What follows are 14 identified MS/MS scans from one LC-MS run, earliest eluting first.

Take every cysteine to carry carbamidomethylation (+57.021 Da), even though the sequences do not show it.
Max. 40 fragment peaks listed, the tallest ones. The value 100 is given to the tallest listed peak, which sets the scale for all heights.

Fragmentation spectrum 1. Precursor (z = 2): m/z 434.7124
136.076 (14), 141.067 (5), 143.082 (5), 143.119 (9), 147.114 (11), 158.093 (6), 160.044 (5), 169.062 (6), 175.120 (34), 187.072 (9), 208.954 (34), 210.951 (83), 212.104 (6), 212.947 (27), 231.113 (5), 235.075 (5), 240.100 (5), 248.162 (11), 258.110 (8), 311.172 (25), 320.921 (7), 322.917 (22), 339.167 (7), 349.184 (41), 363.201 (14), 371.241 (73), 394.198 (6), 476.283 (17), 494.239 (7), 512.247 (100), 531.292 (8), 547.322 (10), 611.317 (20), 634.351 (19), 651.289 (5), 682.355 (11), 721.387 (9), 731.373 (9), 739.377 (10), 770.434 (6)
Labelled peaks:
136.08,immonium Y
158.09,y1-NH3
169.06,b2-H2O
175.12,y1
187.07,b2
240.10,b3-H2O
258.11,b3
339.17,b4-H2O
349.18,y3
494.24,y4-H2O
512.25,y4
611.32,y5
682.36,y6
739.38,y7
Leading candidate: EGAVYSSR (0.99)
Theoretical neutral mass: 867.4086 Da | Precursor error: +1.8 ppm | Cleavages seen: 6 of 7

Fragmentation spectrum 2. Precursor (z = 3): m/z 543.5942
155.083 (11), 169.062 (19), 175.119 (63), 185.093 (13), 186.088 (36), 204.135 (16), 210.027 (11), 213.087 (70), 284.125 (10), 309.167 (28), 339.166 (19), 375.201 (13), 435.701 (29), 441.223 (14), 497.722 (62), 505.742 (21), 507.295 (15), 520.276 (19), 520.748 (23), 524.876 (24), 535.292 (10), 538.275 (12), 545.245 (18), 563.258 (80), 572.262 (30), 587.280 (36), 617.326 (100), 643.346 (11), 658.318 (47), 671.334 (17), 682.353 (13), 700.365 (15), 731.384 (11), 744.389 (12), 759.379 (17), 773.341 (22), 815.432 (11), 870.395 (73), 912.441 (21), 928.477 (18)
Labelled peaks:
175.12,y1
284.13,int PDA
339.17,int PPSG
375.20,y3
435.70,y8²⁺
535.29,int PPSGPV
545.25,b6-H2O
563.26,b6
587.28,y5
658.32,y6
731.38,a8
759.38,b8
773.34,y7
870.40,y8
Leading candidate: HSPPSGPVPDAPDAER (0.90)
Theoretical neutral mass: 1627.7590 Da | Precursor error: +1.1 ppm | Cleavages seen: 7 of 15

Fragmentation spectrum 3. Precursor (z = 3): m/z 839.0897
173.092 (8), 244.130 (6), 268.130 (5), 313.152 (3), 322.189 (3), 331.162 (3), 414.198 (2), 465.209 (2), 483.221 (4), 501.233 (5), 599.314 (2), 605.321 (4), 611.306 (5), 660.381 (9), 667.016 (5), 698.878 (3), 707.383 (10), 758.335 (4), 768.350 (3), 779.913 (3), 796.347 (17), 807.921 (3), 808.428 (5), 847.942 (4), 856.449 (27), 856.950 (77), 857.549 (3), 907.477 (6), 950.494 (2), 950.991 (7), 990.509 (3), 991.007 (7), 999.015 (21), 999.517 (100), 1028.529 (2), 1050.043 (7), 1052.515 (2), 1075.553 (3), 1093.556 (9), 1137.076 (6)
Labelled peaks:
173.09,b2
244.13,b3
313.15,b4-H2O
331.16,b4
414.20,int PGTAS
501.23,b6-H2O
660.38,y6
698.88,y14-NH3²⁺
707.38,y14²⁺
807.92,y17²⁺
808.43,y17²⁺ iso1
847.94,y18-NH3²⁺
856.45,y18²⁺
950.49,y20²⁺
990.51,y21-NH3²⁺
999.02,y21²⁺
Leading candidate: TAASSTPSTPGGSPPGTASSRPPPPPR (0.90)
Theoretical neutral mass: 2514.2463 Da | Precursor error: +0.4 ppm | Cleavages seen: 9 of 26

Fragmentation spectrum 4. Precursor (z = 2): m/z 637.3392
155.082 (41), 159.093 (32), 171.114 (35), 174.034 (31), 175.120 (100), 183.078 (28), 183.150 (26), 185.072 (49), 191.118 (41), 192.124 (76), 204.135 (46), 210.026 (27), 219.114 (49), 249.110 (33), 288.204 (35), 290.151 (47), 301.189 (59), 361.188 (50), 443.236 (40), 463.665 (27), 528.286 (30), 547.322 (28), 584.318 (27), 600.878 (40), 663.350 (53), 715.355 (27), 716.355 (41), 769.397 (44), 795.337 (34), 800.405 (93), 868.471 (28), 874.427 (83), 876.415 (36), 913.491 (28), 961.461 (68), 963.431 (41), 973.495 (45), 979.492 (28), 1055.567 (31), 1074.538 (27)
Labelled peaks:
191.12,a2
204.14,y2
219.11,b2
290.15,b3
301.19,y3
361.19,b4
528.29,y10²⁺
663.35,y6
800.41,y7
913.49,y8
973.50,b9
1055.57,y10
Leading candidate: FAAAIHAQYPGK (0.99)
Theoretical neutral mass: 1272.6615 Da | Precursor error: +1.8 ppm | Cleavages seen: 7 of 11

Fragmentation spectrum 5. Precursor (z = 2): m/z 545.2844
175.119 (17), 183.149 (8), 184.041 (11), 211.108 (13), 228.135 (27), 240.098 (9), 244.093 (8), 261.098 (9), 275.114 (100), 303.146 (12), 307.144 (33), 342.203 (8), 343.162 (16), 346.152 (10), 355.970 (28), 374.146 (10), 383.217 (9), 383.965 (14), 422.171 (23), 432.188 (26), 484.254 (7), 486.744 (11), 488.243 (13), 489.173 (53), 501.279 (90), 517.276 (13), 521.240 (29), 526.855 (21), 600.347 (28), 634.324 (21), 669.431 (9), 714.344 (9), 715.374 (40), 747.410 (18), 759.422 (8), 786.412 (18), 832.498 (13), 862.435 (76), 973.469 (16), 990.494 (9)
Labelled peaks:
211.11,b2-NH3
228.14,b2
307.14,y2
342.20,int DLL
343.16,b3
422.17,y3
486.74,y8-H2O²⁺
521.24,y4
634.32,y5
747.41,y6
862.44,y7
973.47,y8-NH3
990.49,y8
Leading candidate: VQDLLVDCK (0.99)
Theoretical neutral mass: 1088.5536 Da | Precursor error: +0.6 ppm | Cleavages seen: 7 of 8

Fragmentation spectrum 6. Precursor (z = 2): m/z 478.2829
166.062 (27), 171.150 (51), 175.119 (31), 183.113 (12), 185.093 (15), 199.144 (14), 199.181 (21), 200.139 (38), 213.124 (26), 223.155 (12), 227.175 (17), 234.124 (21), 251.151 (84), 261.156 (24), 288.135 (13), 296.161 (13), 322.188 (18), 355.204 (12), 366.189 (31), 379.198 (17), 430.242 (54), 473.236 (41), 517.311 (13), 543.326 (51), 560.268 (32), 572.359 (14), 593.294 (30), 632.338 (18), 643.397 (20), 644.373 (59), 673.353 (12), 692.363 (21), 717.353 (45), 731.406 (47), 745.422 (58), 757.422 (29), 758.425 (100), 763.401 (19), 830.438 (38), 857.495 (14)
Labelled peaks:
171.15,a2
175.12,y1
199.14,b2
296.16,b3-H2O
757.42,y7
Leading candidate: VVDASVLPR (0.90)
Theoretical neutral mass: 954.5498 Da | Precursor error: +1.5 ppm | Cleavages seen: 2 of 8
Another precursor seems to contribute: KYSVDVALSPDNK, 3+, precursor 479.25. Ions: y2 261.16, b3 379.20, y4 473.24, y5 560.27, b5 593.29, y6 673.35, b6 692.36, b7 763.40

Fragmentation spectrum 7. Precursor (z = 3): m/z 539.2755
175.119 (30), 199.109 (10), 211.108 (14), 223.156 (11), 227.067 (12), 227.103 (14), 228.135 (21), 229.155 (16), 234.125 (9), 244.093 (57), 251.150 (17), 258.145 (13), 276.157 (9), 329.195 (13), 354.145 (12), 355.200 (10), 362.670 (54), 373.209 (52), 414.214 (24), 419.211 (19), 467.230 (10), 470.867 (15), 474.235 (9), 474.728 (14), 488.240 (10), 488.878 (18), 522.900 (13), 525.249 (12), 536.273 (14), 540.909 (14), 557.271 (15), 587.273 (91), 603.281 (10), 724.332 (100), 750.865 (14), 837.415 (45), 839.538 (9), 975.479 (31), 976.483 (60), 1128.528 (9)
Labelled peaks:
211.11,b2-NH3
228.14,b2
258.15,y2-H2O
276.16,y2
355.20,y3-H2O
373.21,y3
488.24,y9²⁺
536.27,y4
975.48,y9
Leading candidate: VQYLHPADGVYPEK (0.90)
Theoretical neutral mass: 1614.8042 Da | Precursor error: +0.3 ppm | Cleavages seen: 5 of 13

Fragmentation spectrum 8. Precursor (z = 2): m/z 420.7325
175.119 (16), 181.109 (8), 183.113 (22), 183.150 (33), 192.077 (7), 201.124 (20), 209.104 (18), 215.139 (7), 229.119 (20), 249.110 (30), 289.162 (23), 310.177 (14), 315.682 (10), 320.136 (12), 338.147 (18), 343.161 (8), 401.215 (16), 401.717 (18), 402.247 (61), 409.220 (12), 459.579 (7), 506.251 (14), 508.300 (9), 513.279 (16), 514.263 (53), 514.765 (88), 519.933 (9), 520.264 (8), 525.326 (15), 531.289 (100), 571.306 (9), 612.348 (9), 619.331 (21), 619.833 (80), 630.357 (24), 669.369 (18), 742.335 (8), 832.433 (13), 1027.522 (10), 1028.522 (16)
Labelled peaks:
175.12,y1
183.11,a2
289.16,y2
310.18,b3
315.68,y5²⁺
402.25,y3
513.28,y4-H2O
514.26,y4-NH3
531.29,y4
612.35,y5-H2O
630.36,y5
Leading candidate: (pyro)-QVVELNR (0.99)
Theoretical neutral mass: 839.4501 Da | Precursor error: +0.4 ppm | Cleavages seen: 5 of 6

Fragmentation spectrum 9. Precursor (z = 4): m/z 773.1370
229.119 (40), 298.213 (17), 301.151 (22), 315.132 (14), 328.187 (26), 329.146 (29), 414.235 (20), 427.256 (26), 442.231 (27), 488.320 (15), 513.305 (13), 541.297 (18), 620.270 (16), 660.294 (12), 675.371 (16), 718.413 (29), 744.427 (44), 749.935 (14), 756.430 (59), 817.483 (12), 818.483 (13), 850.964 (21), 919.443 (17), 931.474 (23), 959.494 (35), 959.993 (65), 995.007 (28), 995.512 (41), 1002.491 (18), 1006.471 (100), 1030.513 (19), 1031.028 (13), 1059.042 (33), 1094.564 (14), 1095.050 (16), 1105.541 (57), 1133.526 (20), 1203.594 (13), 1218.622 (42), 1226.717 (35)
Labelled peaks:
298.21,b3
301.15,int TAGA
328.19,int VVE
427.26,b4
488.32,y5
718.41,y7
749.94,y15²⁺
817.48,y8
850.96,y17²⁺
959.49,y19²⁺
959.99,y19²⁺ iso1
995.01,y20²⁺
995.51,y20²⁺ iso1
1030.51,y21²⁺
1059.04,y22²⁺
1094.56,y23²⁺
1226.72,y12
Leading candidate: VVVEVCDTAGAAGCSDGSKPAQLVTEGGVKK (0.90)
Theoretical neutral mass: 3088.5169 Da | Precursor error: +0.6 ppm | Cleavages seen: 13 of 30

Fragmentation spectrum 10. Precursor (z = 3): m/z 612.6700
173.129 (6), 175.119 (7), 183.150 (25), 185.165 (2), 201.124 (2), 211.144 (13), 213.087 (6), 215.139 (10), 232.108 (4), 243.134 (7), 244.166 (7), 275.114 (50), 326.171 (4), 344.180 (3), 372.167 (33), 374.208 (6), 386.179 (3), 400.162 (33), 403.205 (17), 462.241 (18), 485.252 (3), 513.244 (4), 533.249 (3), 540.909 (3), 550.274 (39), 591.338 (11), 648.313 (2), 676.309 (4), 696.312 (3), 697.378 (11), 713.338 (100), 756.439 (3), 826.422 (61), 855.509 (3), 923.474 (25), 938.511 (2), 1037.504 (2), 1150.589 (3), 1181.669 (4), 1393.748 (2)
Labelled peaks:
215.14,a2
243.13,b2
244.17,y2
326.17,b3-H2O
344.18,b3
591.34,y10²⁺
697.38,y12²⁺
756.44,y6
855.51,y7
1181.67,y10
1393.75,y12
Leading candidate: IETVPDPTQVVYHLPK (0.90)
Theoretical neutral mass: 1834.9829 Da | Precursor error: +2.9 ppm | Cleavages seen: 7 of 15

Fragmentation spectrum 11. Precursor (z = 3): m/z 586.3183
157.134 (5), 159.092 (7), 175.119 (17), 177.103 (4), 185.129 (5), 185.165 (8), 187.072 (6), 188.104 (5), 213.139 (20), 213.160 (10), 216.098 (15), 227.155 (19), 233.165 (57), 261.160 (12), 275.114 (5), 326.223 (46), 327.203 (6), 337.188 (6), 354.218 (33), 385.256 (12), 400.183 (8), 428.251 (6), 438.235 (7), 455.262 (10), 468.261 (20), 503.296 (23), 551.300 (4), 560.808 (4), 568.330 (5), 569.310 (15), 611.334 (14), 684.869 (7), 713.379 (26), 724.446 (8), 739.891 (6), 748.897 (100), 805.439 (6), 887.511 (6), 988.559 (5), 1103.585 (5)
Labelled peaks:
157.13,int IA-CO
175.12,y1
185.13,int IA
233.17,a2
261.16,b2
385.26,y3
503.30,y8²⁺
560.81,y9²⁺
611.33,y10²⁺
684.87,y11²⁺
713.38,y12²⁺
724.45,y6-NH3
739.89,y13-H2O²⁺
748.90,y13²⁺
805.44,y14²⁺
887.51,y7-NH3
988.56,y8-NH3
1103.59,y9-NH3
Leading candidate: FIAGFTDTYSLRPLR (0.99)
Theoretical neutral mass: 1755.9308 Da | Precursor error: +1.3 ppm | Cleavages seen: 9 of 14

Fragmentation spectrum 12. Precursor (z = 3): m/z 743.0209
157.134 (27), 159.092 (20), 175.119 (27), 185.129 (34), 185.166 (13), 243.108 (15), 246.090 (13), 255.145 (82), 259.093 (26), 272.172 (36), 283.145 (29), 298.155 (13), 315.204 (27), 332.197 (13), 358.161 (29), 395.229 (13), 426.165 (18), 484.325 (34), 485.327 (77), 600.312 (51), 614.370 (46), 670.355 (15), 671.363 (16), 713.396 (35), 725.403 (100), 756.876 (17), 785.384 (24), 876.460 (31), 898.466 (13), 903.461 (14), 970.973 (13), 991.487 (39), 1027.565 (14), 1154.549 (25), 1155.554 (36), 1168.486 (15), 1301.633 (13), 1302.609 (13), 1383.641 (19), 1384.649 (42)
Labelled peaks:
159.09,immonium W
395.23,y3
670.36,y5
785.38,y6
898.47,y7
1383.64,y12
Leading candidate: GVMNQWKPDSGELDFQFTK (0.90)
Theoretical neutral mass: 2226.0416 Da | Precursor error: -0.3 ppm | Cleavages seen: 5 of 18

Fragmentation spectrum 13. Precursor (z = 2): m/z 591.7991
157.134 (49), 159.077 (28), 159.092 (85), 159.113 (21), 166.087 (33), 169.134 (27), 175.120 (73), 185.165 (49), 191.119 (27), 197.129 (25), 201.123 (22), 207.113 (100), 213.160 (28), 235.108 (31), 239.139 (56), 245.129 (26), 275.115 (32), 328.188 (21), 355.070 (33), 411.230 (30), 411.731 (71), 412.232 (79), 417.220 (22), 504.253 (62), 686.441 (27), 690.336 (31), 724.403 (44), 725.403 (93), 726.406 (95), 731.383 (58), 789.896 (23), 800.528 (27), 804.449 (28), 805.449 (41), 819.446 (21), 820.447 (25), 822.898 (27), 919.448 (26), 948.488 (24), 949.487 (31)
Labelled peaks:
159.09,immonium W
207.11,a2
235.11,b2
819.45,y6
948.49,y7
Leading candidate: AYELMWELK (0.85)
Theoretical neutral mass: 1181.5791 Da | Precursor error: +3.9 ppm | Cleavages seen: 2 of 8

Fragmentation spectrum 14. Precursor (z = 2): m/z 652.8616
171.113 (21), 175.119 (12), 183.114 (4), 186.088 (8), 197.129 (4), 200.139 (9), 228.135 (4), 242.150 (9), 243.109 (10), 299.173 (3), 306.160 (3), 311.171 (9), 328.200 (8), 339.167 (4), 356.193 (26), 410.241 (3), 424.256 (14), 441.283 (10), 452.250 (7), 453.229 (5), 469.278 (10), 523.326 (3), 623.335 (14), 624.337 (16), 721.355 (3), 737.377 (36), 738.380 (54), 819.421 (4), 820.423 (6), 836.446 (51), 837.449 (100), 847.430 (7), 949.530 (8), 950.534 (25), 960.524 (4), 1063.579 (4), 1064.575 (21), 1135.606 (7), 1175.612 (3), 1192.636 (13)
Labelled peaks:
171.11,b2
175.12,y1
242.15,b3
243.11,int GAN
299.17,int ANI
306.16,y2
328.20,a4
339.17,b4-NH3
356.19,b4
441.28,a5
452.25,b5-NH3
453.23,y3
469.28,b5
623.34,y5
737.38,y6
819.42,y7-NH3
836.45,y7
949.53,y8
1063.58,y9
Leading candidate: LGANIVNGLFMR (0.99)
Theoretical neutral mass: 1303.7071 Da | Precursor error: +1.2 ppm | Cleavages seen: 9 of 11

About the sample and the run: Species sampled: Chlamydomonas reinhardtii. Mildly lysed cells crosslinked with DMTMM, thylakoids purified and separated by BN-PAGE; LHL4 bands excised, re-crosslinked, in-gel digested; 180 min LC gradient, Orbitrap Exploris 480, stepped HCD, charge 3-8. The peptides result from digestion with trypsin. The instrument was Orbitrap Exploris 480.